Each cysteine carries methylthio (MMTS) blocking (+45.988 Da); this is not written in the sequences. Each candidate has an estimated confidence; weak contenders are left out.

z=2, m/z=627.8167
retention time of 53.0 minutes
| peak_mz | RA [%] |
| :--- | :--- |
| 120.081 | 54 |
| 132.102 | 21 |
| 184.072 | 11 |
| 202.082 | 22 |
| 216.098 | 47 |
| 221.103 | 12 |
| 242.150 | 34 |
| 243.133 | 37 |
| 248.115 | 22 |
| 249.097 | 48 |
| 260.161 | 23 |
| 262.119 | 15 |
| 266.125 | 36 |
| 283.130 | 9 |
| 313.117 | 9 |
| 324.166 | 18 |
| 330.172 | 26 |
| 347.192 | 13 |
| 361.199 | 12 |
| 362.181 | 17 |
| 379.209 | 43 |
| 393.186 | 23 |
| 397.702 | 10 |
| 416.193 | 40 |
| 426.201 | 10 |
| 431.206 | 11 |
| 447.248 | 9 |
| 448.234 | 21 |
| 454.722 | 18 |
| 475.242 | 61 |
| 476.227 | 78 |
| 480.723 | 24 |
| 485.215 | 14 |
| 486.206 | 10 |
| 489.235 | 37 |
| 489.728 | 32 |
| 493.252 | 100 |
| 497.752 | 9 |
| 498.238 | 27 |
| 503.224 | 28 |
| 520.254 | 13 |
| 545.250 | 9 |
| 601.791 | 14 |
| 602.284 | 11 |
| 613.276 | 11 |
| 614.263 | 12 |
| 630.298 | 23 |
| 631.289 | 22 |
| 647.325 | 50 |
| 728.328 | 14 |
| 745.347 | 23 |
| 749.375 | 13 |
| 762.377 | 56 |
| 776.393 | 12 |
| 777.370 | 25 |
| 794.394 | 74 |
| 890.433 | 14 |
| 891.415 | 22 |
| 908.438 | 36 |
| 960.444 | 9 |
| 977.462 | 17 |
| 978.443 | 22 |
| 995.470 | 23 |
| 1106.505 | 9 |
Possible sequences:
  QHLNPGFNSQL (99%)
Modifications: none
Precursor mass error: +2.8 ppm
Cleavages seen: 8 of 10
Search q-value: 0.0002
Protein match: Bile acid-CoA:amino acid N-acyltransferase (Baat, Q63276)
Position in protein: 410-420
Neutral mass: 1253.619 Da
Fragment ions: 120.08 is imm F | 132.10 is y1+ | 184.07 is NS-H2O internal | 202.08 is NS internal | 216.10 is SQ internal | 242.15 is y2-H2O+ | 243.13 is y2-NH3+ | 248.12 is b2-H2O+ | 249.10 is b2-NH3+ | 260.16 is y2+ | 262.12 is FN internal | 266.13 is b2+ | 324.17 is b6++ | 347.19 is y3+ | 361.20 is b3-H2O+ | 362.18 is b3-NH3+ | 379.21 is b3+ | 397.70 is b7++ | 416.19 is NPGF internal | 454.72 is b8++ | 475.24 is b4-H2O+ | 476.23 is b4-NH3+ | 489.24 is b9-H2O++ | 489.73 is b9-NH3++ | 493.25 is b4+ | 498.24 is b9++ | 503.22 is PGFNS internal | 630.30 is b6-NH3+ | 647.33 is b6+ | 745.35 is y7-NH3+ | 762.38 is y7+ | 777.37 is b7-NH3+ | 794.39 is b7+ | 890.43 is b8-H2O+ | 891.42 is b8-NH3+ | 908.44 is b8+ | 977.46 is b9-H2O+ | 978.44 is b9-NH3+ | 995.47 is b9+ | 1106.51 is b10-NH3+

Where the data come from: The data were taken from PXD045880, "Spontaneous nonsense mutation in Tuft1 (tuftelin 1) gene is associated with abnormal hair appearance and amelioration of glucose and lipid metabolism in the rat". The sample under study is from Rattus norvegicus. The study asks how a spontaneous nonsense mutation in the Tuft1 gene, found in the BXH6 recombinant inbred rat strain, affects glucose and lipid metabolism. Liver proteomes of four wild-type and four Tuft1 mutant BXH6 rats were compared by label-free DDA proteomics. Sample conditions: strain: BXH6 recombinant inbred; material: liver; genotype: wild type. The digestion used trypsin. Spectra were recorded on Orbitrap Exploris 480 using HCD fragmentation.